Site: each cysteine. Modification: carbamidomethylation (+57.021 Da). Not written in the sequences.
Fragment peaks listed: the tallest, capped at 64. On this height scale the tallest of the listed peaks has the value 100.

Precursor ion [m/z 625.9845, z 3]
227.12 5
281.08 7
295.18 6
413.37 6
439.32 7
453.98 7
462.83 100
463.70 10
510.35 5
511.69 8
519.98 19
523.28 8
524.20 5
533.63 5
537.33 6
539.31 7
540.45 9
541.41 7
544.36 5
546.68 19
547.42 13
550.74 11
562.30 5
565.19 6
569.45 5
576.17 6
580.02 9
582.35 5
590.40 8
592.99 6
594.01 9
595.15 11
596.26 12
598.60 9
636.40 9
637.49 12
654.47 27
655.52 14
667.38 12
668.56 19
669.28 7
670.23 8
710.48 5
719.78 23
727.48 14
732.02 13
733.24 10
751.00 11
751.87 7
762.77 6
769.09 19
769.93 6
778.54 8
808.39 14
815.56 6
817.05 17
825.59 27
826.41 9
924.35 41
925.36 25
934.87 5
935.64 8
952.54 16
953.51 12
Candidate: LLIVTNPSNPCGSNFSR
Posterior probability: 0.99
Could also be: none
Molecular formula: C80H130N24O26S; Calculated mass: 1874.9309 Da; Explained intensity: 53%; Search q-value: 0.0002; Observed mass: 1874.932 Da; Residues the ladder does not order: P7-S8, P10-C11, G12-S13, N14-F15, S16-R17
Labelled peaks:
227.12 → b2
439.32 → b4
462.83 → y8(2+)
519.98 → y9(2+)
523.28 → y4
540.45 → b5
596.26 → b11-H2O(2+)
636.40 → b6-H2O
654.47 → b6
655.52 → b6 13C
667.38 → y6
668.56 → b13-H2O(2+) or y12(2+)
719.78 → y13(2+)
769.09 → y14(2+)
808.39 → b15(2+)
825.59 → y15(2+)
924.35 → y8
925.36 → y8 13C
952.54 → b9
953.51 → b9 13C

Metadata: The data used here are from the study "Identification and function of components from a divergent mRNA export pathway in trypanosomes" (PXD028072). The sample was sourced from Trypanosoma cruzi Dm28c. Proteolytic enzyme: trypsin. Acquired on LTQ Orbitrap XL ETD. Fragment masses are of low resolution, good to about 0.5 m/z.